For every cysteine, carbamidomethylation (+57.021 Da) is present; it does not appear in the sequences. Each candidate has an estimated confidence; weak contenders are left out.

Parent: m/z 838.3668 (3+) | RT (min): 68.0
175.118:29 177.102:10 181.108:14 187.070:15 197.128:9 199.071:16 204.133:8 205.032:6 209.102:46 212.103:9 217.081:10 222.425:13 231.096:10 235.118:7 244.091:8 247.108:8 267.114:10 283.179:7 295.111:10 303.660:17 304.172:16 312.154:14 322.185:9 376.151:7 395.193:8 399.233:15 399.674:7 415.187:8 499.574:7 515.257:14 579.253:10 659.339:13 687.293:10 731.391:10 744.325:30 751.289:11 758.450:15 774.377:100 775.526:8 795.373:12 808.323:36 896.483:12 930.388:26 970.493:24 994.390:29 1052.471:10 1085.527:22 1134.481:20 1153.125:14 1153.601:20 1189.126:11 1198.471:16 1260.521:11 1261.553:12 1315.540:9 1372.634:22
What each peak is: 175.118 (y1 +R) | 579.253 (y4 +M(+15.99)QE) | 751.289 (y6 +GD) | 376.151 (y6^2) | 808.323 (y7 +G) | 994.390 (y9 +GE) | 1198.471 (y11 +GF) | 399.233 (b3 +REL) | 659.339 (b5 +PY) | 774.377 (b6 +D) | 970.493 (b8 +PV) | 1085.527 (b9 +D) | 1372.634 (b12 +TEG) | 415.187 (y3-NH3) | 515.257 (y4-CH4SO) | 744.325 (y7-CH4SO) | 930.388 (y9-CH4SO) | 1134.481 (y11-CH4SO) | 244.091 (int GEG) | 312.154 (int DPV) | 687.293 (int PYDPVD)
Match: RELPYDPVDTEGFGEGGDM(+15.99)QER, 99%
PTMs: oxidation on M19 | Share of listed intensity explained: 53% | Cleavages seen: 12 of 21 | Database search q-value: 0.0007 | Protein match: Nitric oxide-associated protein 1 (NOA1, Q8NC60) | Residues: 50-71 | Taxon: Homo sapiens | Measured neutral mass: 2512.079 Da | Residues the ladder does not order: R1-L3, P4-Y5, P7-V8, T10-E11, G14-E15, G17-D18, M19-E21

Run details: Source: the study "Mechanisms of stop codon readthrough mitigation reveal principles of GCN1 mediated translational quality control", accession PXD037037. The study covers Caenorhabditis elegans and Homo sapiens. Digested with trypsin. Precursors were fragmented using HCD; instrument: Q Exactive HF.